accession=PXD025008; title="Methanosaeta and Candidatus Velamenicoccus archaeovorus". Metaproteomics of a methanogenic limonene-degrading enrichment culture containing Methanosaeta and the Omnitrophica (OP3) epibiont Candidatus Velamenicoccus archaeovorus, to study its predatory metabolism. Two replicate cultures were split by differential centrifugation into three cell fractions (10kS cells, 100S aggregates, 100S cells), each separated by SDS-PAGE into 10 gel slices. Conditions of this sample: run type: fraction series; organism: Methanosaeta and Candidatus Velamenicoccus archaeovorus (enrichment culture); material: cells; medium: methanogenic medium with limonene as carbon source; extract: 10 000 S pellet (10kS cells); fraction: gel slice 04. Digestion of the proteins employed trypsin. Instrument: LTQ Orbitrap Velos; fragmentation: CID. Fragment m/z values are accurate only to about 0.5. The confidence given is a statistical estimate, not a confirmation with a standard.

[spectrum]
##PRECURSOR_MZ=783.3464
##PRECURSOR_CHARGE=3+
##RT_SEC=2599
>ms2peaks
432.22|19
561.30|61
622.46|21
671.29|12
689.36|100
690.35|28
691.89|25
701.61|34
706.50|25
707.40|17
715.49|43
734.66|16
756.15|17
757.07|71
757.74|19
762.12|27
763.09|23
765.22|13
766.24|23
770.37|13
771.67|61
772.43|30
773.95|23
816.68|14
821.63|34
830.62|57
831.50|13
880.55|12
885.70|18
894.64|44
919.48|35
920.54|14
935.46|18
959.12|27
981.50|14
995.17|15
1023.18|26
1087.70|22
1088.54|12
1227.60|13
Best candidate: IGEVHDGTATM(ox)DWMVQEQER (moderate, 75%); IGEVHDGTATMDWM(ox)VQEQER (very low, 20%)
The peaks do not settle the modification site.
Identified fragments (best match): {"y3": 432.22, "y4": 561.30, "b12^2": 622.46, "y5-H2O": 671.29, "y5": 689.36, "b13-H2O^2": 706.50, "b13^2": 715.49, "y11^2": 734.66, "y12^2 or y6-H2O": 770.37, "b15^2": 830.62, "b9": 880.55, "b16-H2O^2": 885.70, "b16^2": 894.64, "y7": 919.48, "y7 13C": 920.54, "b17^2": 959.12, "b10": 981.50, "b18^2": 1023.18, "b19^2": 1087.70}